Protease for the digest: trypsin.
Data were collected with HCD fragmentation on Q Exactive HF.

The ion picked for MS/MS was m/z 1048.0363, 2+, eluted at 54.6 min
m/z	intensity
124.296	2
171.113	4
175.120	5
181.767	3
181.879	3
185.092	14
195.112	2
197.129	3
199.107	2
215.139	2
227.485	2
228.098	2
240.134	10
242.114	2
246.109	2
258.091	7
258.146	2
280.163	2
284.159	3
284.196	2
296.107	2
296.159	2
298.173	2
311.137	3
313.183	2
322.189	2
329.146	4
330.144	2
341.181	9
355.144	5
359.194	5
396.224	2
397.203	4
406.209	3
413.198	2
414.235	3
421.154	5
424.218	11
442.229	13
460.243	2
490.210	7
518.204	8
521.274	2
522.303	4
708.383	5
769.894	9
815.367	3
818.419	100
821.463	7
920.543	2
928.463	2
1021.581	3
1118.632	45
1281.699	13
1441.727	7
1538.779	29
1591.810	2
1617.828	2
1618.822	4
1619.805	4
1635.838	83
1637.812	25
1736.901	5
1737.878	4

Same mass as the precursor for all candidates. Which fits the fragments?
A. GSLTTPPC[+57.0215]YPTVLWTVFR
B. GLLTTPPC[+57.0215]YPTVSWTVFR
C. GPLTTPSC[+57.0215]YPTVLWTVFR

A
Matched fragment ions of the b and y series: 18 for A, 6 for B and 10 for C.

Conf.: very strong
Labelled peaks: 818.419 = y13++, 1635.838 = y13, 1118.632 = y9, 1538.779 = y12, 1281.699 = y10, 442.229 = b5-H2O, 240.134 = b3-H2O, 769.894 = y12++, 341.181 = b4-H2O, 518.204 = internal-PPC[+57.0215]Y, 1441.727 = y11, 258.091 = internal-PC[+57.0215], 821.463 = y6, 708.383 = y5, 355.144 = internal-PPC[+57.0215], 359.194 = b4, 421.154 = internal-PC[+57.0215]Y, 175.120 = y1, 1736.901 = y14, 522.303 = y4, 1618.822 = y13-NH3, 171.113 = internal-TP-CO, 197.129 = internal-LT-H2O, 1021.581 = y8, 215.139 = internal-LT, 296.159 = internal-TPP, 920.543 = y7, 322.189 = y2, 460.243 = b5, 258.146 = b3, 1617.828 = y13-H2O, 199.107 = internal-TP, 195.112 = internal-PP